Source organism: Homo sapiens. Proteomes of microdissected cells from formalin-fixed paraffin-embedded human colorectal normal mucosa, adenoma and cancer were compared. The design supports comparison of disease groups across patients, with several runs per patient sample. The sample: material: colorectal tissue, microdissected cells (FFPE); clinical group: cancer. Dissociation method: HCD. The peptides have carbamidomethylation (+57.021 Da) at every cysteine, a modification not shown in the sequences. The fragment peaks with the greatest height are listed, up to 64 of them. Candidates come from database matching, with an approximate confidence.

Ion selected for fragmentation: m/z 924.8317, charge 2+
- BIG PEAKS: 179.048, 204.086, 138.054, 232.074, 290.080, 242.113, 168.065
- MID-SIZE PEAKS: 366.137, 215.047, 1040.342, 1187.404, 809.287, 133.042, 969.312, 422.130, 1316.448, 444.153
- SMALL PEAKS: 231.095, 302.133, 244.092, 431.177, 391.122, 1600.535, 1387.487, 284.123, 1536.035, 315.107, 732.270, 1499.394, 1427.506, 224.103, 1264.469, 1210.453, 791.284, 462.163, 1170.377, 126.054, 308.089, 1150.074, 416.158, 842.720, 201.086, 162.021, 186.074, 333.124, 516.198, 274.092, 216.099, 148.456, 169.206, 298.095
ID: ACTEAEFACHSYNEC
Probability: 0.99
Molecular formula: C74H105N21O29S3; Monoisotopic mass: 1847.6549 Da; Error: -3.3 ppm; Matched intensity: 57%; Source protein: Basement membrane-specific heparan sulfate proteoglycan core protein (HSPG2, P98160); Location: 198-212
Assignments: 133.042 is immonium C(cam), 179.048 is y1, 201.086 is internal EA, 231.095 is internal TE, 232.074 is b2, 244.092 is internal NE, 284.123 is internal TEA-H2O, 290.080 is y2-H2O, 298.095 is internal CH, 302.133 is internal TEA, 308.089 is y2, 315.107 is b3-H2O, 333.124 is b3, 391.122 is internal CTE, 422.130 is y3, 431.177 is internal TEAE, 444.153 is b4-H2O, 462.163 is b4, 516.198 is internal FACH, 791.284 is y6-H2O, 809.287 is y6, 969.312 is y7, 1040.342 is y8, 1170.377 is y9-NH3, 1187.404 is y9, 1264.469 is b11, 1316.448 is y10, 1387.487 is y11, 1427.506 is b12, 1600.535 is y13-NH3